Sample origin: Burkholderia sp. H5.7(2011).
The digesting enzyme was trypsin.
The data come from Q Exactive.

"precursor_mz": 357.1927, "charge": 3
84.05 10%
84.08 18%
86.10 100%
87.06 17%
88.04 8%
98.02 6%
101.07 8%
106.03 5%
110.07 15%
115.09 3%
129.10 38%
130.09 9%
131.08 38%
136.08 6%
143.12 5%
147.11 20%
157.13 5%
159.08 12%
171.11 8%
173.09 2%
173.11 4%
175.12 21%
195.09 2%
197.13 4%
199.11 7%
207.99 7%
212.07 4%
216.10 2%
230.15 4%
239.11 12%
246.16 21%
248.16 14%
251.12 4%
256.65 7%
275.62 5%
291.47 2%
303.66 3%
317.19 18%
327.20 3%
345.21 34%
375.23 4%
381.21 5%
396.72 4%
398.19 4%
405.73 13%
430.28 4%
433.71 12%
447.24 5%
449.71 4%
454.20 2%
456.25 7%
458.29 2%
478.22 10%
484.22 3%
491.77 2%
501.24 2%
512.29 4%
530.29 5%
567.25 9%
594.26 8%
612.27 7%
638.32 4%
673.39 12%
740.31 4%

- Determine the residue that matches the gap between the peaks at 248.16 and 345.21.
  The spacing of 97.05 matches proline (P), whose residue mass is 97.05.

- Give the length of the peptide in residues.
  A total of 10 residues.

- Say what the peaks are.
  m/z 147.11: y1
m/z 248.16: y2
m/z 345.21: y3
m/z 173.11: y3++
m/z 458.29: y4
m/z 673.39: y6
m/z 405.73: y7++
m/z 456.25: y8++
m/z 491.77: y9++
m/z 159.08: b2
m/z 612.27: b6
m/z 129.10: y1-H2O
m/z 130.09: y1-NH3
m/z 230.15: y2-H2O
m/z 327.20: y3-H2O
m/z 396.72: y7-H2O++
m/z 447.24: y8-H2O++
m/z 594.26: b6-H2O
m/z 131.08: a2
m/z 171.11: int PT-CO
m/z 173.09: int AT
m/z 199.11: int PT
m/z 216.10: int SQ
m/z 239.11: int TH
m/z 454.20: int THSQ
m/z 84.05: imm Q-NH3
m/z 84.08: imm K-NH3
m/z 86.10: imm L/I
m/z 101.07: imm Q
m/z 110.07: imm H

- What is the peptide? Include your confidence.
  1. SATHSQIPTK: 99%